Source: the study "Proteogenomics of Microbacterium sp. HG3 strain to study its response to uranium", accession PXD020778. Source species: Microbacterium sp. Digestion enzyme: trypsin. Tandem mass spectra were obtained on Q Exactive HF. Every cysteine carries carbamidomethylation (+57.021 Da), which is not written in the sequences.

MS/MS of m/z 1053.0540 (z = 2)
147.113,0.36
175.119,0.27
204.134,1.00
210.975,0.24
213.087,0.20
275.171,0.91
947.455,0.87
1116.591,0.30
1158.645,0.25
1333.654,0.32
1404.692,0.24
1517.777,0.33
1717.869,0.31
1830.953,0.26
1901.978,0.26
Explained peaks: 147.11 -> y1, 204.13 -> y2, 275.17 -> y3, 947.46 -> b8, 1158.65 -> y12, 1333.65 -> b12, 1404.69 -> b13, 1517.78 -> b14, 1717.87 -> b16, 1830.95 -> b17, 1901.98 -> b18
Suggested sequence: AFQSDRLEPFAAALAELAGK, strong
Molecular formula: C95H149N25O29
Monoisotopic mass: 2104.0953 Da
Backbone bonds with an ion: 8 of 19
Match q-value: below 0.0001
Protein match: ornithine aminotransferase (rocD, A0AAJ5VAC7)
Residues: 79-98